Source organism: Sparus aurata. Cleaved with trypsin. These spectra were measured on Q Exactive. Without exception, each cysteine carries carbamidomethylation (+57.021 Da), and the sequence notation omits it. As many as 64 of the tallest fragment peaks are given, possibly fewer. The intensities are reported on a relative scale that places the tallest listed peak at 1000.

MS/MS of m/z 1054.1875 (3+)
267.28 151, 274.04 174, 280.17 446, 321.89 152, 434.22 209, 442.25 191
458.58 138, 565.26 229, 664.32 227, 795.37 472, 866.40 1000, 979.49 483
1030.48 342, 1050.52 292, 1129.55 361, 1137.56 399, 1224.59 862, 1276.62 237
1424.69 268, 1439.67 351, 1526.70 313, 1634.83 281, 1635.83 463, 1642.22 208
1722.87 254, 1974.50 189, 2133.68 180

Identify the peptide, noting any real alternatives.
KLSDNDATANVFYSPLSISSALAMVMMGAR
ID confidence: high, 99%
Lower-ranked matches: none found

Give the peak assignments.
- 866.40: y8
- 1224.59: y12
- 979.49: y9
- 795.37: y7
- 1635.83: y16 isotope
- 1137.56: y11
- 1129.55: b11
- 1439.67: b13
- 1030.48: b10
- 1526.70: b14
- 1050.52: y10
- 1634.83: y16
- 1424.69: y14
- 1276.62: b12
- 565.26: y5
- 664.32: y6
- 434.22: y4

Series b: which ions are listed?
b10, b11, b12, b13 and b14.

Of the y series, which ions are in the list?
y4, y5, y6, y7, y8, y9, y10, y11, y12, y14 and y16.